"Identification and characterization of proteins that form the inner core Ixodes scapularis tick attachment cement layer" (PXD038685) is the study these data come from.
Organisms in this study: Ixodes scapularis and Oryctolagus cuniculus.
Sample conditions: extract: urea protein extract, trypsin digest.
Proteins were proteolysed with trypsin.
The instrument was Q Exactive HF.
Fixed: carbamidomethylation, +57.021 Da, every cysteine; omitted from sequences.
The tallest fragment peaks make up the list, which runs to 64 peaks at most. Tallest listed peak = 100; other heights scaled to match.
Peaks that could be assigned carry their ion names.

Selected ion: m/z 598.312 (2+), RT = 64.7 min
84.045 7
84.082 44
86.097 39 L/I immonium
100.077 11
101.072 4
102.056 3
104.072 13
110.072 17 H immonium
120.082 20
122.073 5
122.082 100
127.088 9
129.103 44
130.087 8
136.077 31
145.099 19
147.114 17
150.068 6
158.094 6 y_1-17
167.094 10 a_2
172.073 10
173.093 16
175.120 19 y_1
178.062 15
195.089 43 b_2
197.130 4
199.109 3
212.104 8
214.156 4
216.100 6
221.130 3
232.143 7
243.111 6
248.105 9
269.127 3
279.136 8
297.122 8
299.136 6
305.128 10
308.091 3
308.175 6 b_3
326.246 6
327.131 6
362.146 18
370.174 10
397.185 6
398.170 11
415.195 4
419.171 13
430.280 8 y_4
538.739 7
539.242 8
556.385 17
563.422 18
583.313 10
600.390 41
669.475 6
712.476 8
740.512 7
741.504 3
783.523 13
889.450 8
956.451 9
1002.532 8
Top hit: GHIDDIDAAIR [90%]
Modifications: none | Elemental formula: C50H82N16O18 | Calculated monoisotopic mass: 1194.5993 Da | Bond coverage: 4 of 10 | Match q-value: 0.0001